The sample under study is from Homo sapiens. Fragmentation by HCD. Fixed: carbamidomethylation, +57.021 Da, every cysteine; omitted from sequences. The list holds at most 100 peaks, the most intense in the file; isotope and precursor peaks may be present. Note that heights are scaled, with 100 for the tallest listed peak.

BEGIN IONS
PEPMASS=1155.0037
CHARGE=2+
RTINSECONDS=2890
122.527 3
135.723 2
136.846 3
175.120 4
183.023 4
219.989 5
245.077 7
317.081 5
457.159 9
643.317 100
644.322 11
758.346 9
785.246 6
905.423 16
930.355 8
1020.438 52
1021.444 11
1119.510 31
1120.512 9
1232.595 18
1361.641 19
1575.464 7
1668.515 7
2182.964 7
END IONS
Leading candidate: ETDEMDQVELVDFDPNQER
Confidence: 0.90
Mods: none | Precursor error: +5.5 ppm | Cleavages seen: 8 of 18 | Residues the ladder does not order: E1-V8, P15-E18
Fragment matches: 175.120 y1+; 245.077 DE internal; 457.159 b4-H2O+; 643.317 y5+; 644.322 y5+ iso1; 758.346 y6+; 905.423 y7+; 930.355 b8-H2O+; 1020.438 y8+; 1021.444 y8+ iso1; 1119.510 y9+; 1120.512 y9+ iso1; 1232.595 y10+; 1361.641 y11+